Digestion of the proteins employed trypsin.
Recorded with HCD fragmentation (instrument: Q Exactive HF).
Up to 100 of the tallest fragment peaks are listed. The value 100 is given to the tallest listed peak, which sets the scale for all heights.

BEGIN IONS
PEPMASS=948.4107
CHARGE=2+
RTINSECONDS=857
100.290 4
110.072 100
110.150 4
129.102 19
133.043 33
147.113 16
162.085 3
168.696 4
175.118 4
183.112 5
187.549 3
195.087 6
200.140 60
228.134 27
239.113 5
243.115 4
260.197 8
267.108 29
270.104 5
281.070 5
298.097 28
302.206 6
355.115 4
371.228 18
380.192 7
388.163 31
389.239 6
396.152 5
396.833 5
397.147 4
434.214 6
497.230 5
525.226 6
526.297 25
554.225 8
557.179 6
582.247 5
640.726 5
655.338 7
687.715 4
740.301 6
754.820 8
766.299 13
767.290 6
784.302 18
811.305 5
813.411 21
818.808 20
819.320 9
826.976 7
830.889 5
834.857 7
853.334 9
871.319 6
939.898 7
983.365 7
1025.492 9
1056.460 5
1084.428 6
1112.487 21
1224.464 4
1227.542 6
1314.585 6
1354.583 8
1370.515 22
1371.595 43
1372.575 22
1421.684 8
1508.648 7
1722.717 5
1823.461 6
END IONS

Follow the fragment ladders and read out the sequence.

The neutral mass calculated from the precursor m/z 948.4107 and charge 2+ is 1894.807 Da.

y series, read from the C-terminus, starting from water plus a proton (19.018):
y1 147.113: +128.095 = K
y2 260.197: +113.084 = L/I
y3 389.239: +129.042 = E
y4 526.297: +137.058 = H
y5 655.338: +129.041 = E
y7 813.411: +158.073 = a mass that would fit A + S, or G + T
y9 1025.492: +212.081 = a mass that would fit D + P
y11 1227.542: +202.050 = a mass that would fit D + S
y12 1314.585: +87.043 = S
y13 1371.595: +57.010 = G
y14 1508.648: +137.053 = H
MH+ - last y ion: 387.17 = an unread stretch

b ions: N-terminus first, starting mass one proton (1.007):
b2 228.134: +227.127 = a mass that would fit A + R, or L/I + N, or Q + V
b3 388.163: +160.029 = C(+57.02)
b4 525.226: +137.063 = H
b5 582.247: +57.021 = G
b7 784.302: +202.055 = a mass that would fit D + S
b8 871.319: +87.017 = S
b ion 1370.515: +499.196 = an unread stretch

Given the precursor mass, the b ion at 784.302 and the y ion at 1227.542 break bonds that are 115.02 apart: D

That gives (227.127 Da)C[Carbamidomethyl]HGSDS(212.081 Da)(158.073 Da)EHELK; these steps do not settle the rest. Each L may be isoleucine.

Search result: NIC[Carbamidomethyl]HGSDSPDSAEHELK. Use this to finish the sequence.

227.127: NI, 227.127 by calculation
212.081: PD, 212.080 by calculation
158.073: SA, 158.069 by calculation
Peptide mass: 1894.812 Da (calculated).

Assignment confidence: 0.99
Identified fragments: [(110.072, "imm. H"), (200.140, "a2"), (1371.595, "y13"), (133.043, "imm. C(cam)"), (388.163, "b3"), (267.108, "int EH"), (298.097, "int C[Carbamidomethyl]H"), (228.134, "b2"), (526.297, "y4"), (1370.515, "b13"), (813.411, "y7"), (818.808, "b15²⁺"), (129.102, "y1-H2O"), (784.302, "b7"), (371.228, "y3-H2O"), (147.113, "y1"), (766.299, "b7-H2O"), (1025.492, "y9"), (853.334, "b8-H2O"), (754.820, "y14²⁺"), (260.197, "y2"), (1354.583, "y13-NH3"), (380.192, "int HEL"), (1508.648, "y14"), (939.898, "p-NH3²⁺"), (834.857, "y15²⁺"), (655.338, "y5"), (871.319, "b8"), (389.239, "y3"), (767.290, "b7-NH3"), (195.087, "int HG"), (525.226, "b4"), (1314.585, "y12"), (1227.542, "y11"), (582.247, "b5"), (497.230, "a4"), (396.152, "int EHE"), (270.104, "int C[Carbamidomethyl]H-CO"), (239.113, "int EH-CO"), (1224.464, "b12-NH3"), (397.147, "int HGSD"), (355.115, "int C[Carbamidomethyl]HG")]